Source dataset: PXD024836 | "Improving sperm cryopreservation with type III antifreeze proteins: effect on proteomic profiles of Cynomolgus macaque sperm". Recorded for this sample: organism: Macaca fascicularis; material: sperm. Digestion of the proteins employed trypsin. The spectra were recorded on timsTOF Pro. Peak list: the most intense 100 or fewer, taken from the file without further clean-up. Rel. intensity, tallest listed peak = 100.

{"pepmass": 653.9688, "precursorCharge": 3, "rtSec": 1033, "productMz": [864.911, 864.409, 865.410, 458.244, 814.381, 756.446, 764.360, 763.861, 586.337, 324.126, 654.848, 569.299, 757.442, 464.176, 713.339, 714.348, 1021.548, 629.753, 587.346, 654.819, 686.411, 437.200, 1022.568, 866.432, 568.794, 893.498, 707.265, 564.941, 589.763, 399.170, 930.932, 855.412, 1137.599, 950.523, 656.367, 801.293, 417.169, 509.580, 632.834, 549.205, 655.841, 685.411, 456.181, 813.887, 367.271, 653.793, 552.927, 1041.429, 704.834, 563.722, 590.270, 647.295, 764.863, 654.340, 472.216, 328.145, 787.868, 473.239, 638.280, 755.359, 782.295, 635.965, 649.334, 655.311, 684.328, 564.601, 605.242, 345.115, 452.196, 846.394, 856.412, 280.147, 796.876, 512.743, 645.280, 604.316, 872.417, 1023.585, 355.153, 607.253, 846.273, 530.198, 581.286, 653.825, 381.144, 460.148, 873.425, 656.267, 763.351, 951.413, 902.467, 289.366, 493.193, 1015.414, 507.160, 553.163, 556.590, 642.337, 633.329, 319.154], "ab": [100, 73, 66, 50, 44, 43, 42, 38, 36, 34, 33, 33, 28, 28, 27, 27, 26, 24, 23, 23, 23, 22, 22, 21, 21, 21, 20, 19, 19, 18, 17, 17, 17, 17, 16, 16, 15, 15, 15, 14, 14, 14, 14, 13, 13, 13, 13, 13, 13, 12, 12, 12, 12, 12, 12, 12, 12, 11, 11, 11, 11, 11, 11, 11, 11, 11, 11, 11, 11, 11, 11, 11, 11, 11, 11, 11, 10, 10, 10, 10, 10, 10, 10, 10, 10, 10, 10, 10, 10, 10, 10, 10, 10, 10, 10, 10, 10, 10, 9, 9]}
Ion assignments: 417.169 [b4-H2O], 458.244 [y3], 464.176 [internal-TTTC(+57.02)], 568.794 [y10 2+], 586.337 [y4], 629.753 [b12-NH3 2+], 632.834 [y11 2+], 685.411 [y5], 756.446 [y6], 763.351 [y13 2+], 813.887 [y14 2+], 855.412 [y15-H2O 2+], 864.409 [y15 2+], 864.911 [y15 2+ isotope], 865.410 [y15 2+ 2nd isotope], 893.498 [y7], 950.523 [y8], 1021.548 [y9]
Ranking:
1) TMTTTC(+57.02)QDAGHAVKPWR | secure
PTMs: carbamidomethylation on C6 | Chemical formula: C82H130N26O26S2 | Matched intensity: 32% | Bonds covered: 12 of 16 | Precursor neutral mass: 1958.885 Da | Termini: one end was not made by the enzyme